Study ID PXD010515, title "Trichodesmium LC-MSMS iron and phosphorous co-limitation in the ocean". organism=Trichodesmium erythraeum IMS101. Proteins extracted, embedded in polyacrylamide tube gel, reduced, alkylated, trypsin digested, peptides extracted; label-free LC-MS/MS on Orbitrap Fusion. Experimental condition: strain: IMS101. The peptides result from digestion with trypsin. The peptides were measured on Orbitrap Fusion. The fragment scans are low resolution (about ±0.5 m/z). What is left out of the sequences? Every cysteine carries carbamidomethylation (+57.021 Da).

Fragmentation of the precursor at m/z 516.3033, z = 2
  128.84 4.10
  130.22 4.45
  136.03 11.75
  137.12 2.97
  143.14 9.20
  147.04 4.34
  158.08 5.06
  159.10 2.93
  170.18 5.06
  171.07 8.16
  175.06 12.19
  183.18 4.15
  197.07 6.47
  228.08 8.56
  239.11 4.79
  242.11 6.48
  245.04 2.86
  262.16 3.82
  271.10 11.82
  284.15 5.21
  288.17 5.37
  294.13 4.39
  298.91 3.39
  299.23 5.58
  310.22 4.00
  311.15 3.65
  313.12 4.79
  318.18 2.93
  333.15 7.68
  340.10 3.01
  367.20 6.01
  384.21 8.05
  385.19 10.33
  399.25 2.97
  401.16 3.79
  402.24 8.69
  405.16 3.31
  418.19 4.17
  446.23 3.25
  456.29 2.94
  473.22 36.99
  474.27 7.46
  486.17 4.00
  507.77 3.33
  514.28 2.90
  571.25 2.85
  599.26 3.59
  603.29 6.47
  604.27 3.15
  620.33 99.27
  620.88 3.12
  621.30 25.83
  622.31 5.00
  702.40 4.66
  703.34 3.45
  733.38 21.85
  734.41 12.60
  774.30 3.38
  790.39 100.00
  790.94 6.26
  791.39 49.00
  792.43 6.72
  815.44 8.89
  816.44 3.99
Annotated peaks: 175.06 -> y1 +R | 288.17 -> y2 +L | 402.24 -> y3 +N | 473.22 -> y4 +A | 620.33 -> y5 +F | 733.38 -> y6 +L | 790.39 -> y7 +G | 242.11 -> b3 +AGL | 299.23 -> b4 +G | 158.08 -> y1-NH3 | 385.19 -> y3-NH3 | 456.29 -> y4-NH3 | 603.29 -> y5-NH3 | 271.10 -> a4 or y2-NH3 | 384.21 -> y3-H2O or a5 | 474.27 -> y4 13C | 604.27 -> y5-NH3 13C | 734.41 -> y6 13C
First choice: AGLGLFANLR (99%)
Modifications: none
Error: -0.3 ppm
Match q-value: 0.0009
Protein: 3-isopropylmalate dehydrogenase (leuB, Q10WI3)
Order not fixed by the main ion series: A1-L3